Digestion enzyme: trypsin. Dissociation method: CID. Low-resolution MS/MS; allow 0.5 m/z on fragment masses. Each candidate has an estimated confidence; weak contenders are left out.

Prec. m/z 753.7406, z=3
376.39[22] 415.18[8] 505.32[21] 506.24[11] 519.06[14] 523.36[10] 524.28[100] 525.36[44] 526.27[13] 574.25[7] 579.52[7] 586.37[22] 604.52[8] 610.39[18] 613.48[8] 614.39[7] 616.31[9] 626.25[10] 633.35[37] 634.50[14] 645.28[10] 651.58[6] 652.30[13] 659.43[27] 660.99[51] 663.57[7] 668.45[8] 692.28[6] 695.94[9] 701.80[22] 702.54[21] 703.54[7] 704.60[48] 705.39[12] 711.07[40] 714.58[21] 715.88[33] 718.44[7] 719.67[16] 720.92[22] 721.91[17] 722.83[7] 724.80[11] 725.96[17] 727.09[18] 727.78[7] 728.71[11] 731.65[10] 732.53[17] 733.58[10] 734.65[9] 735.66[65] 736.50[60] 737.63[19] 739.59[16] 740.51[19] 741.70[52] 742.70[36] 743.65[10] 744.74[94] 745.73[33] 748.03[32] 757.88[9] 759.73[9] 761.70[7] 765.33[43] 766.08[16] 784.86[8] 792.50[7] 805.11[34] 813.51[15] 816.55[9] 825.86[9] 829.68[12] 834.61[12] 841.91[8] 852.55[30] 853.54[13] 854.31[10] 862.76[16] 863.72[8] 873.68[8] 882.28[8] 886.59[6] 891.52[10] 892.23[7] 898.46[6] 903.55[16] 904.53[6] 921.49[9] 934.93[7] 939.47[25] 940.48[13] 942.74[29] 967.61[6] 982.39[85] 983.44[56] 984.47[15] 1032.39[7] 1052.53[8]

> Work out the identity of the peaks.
[(376.39, "y1"), (505.32, "y2"), (519.06, "b10^2"), (610.39, "b6"), (633.35, "y3"), (634.50, "y3 M+1"), (660.99, "y10^2"), (704.60, "y11^2"), (748.03, "precursor-H2O^3"), (805.11, "b16-H2O^2"), (852.55, "b8"), (853.54, "b8 M+1"), (882.28, "y14^2"), (939.47, "b9"), (940.48, "b9 M+1"), (942.74, "b18^2")]

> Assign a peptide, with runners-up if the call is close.
* TGPQLLELSPGEGFSIQEK(tmt) - high, 99%

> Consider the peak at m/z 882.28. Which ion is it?
You are looking at y14^2 at m/z 882.28, which corresponds to the last 14 residues (LELSPGEGFSIQEK), charge 2+.

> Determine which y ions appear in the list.
y1, y2, y3, y10, y11 and y14.

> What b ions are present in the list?
b6, b8, b9, b10 and b18.